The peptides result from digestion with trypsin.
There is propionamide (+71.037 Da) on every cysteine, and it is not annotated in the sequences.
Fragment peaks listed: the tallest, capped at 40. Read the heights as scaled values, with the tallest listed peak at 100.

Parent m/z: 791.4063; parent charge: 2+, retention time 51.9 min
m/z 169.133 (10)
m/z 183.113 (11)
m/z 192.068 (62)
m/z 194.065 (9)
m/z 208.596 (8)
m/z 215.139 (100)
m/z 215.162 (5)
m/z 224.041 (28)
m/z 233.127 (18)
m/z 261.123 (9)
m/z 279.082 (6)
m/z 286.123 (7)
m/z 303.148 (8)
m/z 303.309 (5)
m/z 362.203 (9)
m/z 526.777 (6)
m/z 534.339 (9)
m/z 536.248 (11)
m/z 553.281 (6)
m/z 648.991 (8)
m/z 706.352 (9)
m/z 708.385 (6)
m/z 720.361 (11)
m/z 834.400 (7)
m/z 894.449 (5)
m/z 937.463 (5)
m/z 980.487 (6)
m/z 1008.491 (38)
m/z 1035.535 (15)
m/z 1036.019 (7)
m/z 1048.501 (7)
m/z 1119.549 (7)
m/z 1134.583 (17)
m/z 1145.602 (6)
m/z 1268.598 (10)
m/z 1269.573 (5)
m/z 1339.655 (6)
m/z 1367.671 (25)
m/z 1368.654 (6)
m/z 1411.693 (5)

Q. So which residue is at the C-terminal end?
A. That is valine (V).

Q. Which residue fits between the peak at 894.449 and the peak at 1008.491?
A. A difference of 114.042 is observed; it matches asparagine (N), residue mass 114.043.

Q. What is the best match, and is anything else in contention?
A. HIIVACEGNPYVPV
Estimated probability: 99%

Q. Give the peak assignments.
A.
215.139 → y2
534.339 → b5
553.281 → b10²⁺
708.385 → b6
894.449 → b8
1008.491 → b9
1268.598 → b11
1367.671 → b12

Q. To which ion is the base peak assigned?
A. The signal at m/z 215.139 is annotated y2: the last 2 residues (PV), charge 1+.

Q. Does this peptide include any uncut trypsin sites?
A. No missed sites.

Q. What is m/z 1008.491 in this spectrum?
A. m/z 1008.491 represents b9, namely the first 9 residues (HIIVACEGN), charge 1+.

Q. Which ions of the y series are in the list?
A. y2.